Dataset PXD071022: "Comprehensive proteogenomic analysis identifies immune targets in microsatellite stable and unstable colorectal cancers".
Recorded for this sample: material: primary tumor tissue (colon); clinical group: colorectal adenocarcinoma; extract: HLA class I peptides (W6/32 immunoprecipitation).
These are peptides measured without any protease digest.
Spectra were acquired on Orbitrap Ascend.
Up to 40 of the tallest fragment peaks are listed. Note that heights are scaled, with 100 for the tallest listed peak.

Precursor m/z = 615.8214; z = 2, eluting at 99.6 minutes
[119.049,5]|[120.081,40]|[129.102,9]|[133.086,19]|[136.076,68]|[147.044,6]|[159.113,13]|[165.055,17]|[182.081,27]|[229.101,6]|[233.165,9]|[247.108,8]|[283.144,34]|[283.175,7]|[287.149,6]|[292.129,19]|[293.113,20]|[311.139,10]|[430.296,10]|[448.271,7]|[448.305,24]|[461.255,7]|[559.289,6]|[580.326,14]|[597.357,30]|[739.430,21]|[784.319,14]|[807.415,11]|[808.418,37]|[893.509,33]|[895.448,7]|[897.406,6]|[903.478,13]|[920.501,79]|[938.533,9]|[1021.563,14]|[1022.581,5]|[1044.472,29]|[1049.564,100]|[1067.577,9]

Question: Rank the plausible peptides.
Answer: {"YFLRPMLQY": 0.99}

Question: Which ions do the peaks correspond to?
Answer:
120.081 F immonium
136.076 Y immonium
182.081 y1
229.101 internal-PM
283.144 a2
292.129 y2-H2O
293.113 y2-NH3
311.139 b2
461.255 b7(2+)
580.326 b4
807.415 y6
808.418 b6
920.501 y7
1021.563 a8
1049.564 b8
1067.577 y8

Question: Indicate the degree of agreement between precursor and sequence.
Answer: That is an error of +1.3 ppm, since the calculated m/z is 615.8206.

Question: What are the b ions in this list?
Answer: b2, b4, b6, b7 and b8.

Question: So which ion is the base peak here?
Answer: Identity of m/z 1049.564: b8 - the first 8 residues (YFLRPMLQ), charge 1+.